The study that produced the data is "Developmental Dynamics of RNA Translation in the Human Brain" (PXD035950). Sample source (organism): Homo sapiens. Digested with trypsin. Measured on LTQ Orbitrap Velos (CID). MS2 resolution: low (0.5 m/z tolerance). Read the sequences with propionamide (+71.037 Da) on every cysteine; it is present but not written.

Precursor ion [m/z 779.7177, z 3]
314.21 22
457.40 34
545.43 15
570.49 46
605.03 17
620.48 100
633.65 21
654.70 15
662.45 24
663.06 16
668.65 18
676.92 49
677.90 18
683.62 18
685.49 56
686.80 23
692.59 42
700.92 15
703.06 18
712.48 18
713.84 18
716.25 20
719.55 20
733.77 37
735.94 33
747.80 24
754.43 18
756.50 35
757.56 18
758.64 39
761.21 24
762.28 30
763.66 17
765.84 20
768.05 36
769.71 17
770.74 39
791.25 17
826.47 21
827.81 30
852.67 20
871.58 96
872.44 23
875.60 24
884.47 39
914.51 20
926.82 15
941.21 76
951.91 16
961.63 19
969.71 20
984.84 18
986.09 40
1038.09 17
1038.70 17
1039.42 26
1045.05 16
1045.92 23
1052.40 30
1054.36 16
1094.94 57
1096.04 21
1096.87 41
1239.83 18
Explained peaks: y4 at 457.40, y5 +L at 570.49, y6 +L at 683.62, y7 +S at 770.74, b11++ at 605.03, b12++ +D at 662.45, b16++ at 884.47, b17++ +L at 941.21, b18++ +G at 969.71, b19++ +H at 1038.09, b19+++ at 692.59, b20++ +L at 1094.94, y14-H2O++ at 763.66, b8-H2O or b16-H2O++ at 875.60
Suggested sequence: KHISQISVAEDDDESLLGHLM (secure)
Modifications: none
Cleavages seen: 9 of 20
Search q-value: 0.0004
Source protein: Adenosine 5'-monophosphoramidase HINT1 (HINT1, P49773)
Taxon: Homo sapiens
Observed mass: 2336.131 Da
Residues the ladder does not order: K1-D11, D13-E14